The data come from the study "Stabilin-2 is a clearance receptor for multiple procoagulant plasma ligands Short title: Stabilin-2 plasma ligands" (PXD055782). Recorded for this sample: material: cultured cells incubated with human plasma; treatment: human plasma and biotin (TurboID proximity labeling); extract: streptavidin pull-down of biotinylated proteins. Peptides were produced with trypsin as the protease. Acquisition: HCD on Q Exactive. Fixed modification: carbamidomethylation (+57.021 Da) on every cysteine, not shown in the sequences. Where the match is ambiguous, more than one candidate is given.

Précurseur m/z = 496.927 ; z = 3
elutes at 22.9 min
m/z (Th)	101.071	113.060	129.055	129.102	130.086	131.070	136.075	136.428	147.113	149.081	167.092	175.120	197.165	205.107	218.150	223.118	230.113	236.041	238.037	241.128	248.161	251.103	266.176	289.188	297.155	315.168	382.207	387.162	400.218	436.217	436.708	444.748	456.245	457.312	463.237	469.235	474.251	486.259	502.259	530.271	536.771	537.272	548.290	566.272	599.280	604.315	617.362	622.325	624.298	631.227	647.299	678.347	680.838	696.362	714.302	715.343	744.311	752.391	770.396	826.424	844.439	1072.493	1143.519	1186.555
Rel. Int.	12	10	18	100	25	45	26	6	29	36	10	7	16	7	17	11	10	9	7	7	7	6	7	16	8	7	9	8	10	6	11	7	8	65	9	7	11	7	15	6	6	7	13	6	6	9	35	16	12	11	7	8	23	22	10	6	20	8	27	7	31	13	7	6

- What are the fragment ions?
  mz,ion
147.11,y1 +K
218.15,y2 +A
289.19,y3 +A
617.36,y6 +SLQ
444.75,y8^2 +RN[Deamidated]
502.26,y9^2 +D
624.30,y11^2 +ED
680.84,y12^2 +L
486.26,b4
436.71,b7^2 +DRN[Deamidated]
536.77,b9^2 +SL
129.10,y1-H2O
130.09,y1-NH3
400.22,y4-NH3
469.24,b4-NH3
387.16,int. DDR
101.07,imm. Q
537.27,b9^2+i

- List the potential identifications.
  KLEDDRN[Deamidated]SLQAAK - fairly high, 95%